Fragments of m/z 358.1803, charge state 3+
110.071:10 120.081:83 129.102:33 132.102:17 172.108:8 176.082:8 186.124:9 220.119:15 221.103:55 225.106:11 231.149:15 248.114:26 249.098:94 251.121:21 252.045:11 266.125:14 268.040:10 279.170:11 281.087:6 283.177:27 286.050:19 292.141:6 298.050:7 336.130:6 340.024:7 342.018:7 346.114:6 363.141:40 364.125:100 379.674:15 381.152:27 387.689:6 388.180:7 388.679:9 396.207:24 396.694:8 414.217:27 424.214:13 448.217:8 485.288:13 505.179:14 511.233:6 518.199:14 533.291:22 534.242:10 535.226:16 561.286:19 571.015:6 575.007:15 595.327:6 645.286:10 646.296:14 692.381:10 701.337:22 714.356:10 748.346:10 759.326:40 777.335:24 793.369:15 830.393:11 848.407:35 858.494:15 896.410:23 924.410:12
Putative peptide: QHDPGKMFI (99%)
Mods: none
Chemical formula: C48H73N13O13S
Monoisotopic mass: 1071.5172 Da
Error: +1.8 ppm
Backbone bonds with an ion: 6 of 8
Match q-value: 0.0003
Protein: RNA-binding protein Musashi homolog 2 (MSI2, Q96DH6)
Organism: Homo sapiens
Measured neutral mass: 1071.519 Da
Order not fixed by the main ion series: Q1-H2, K6-M7
Peak identities:
132.102	y1
279.170	y2
595.327	y5
692.381	y6
266.125	b2
381.152	b3
535.226	b5
248.114	b2-H2O
249.098	b2-NH3
363.141	b3-H2O
364.125	b3-NH3
518.199	b5-NH3
646.296	b6-NH3
777.335	b7-NH3
388.679	b7-H2O^2
924.410	b8-NH3
186.124	int GK
283.177	int PGK
414.217	int PGKM
561.286	int PGKMF
110.071	imm H
120.081	imm F

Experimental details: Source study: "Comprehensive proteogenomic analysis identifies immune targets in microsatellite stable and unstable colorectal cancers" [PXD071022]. Source organism: Homo sapiens. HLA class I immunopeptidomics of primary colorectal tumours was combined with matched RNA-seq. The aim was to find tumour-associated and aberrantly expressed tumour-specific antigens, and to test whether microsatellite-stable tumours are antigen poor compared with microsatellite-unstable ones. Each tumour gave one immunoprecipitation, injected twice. Sample conditions: material: primary tumor tissue (colon); clinical group: colorectal adenocarcinoma; extract: HLA class I peptides (W6/32 immunoprecipitation). No protease digestion was performed before the peptides were measured. Instrument | Orbitrap Ascend.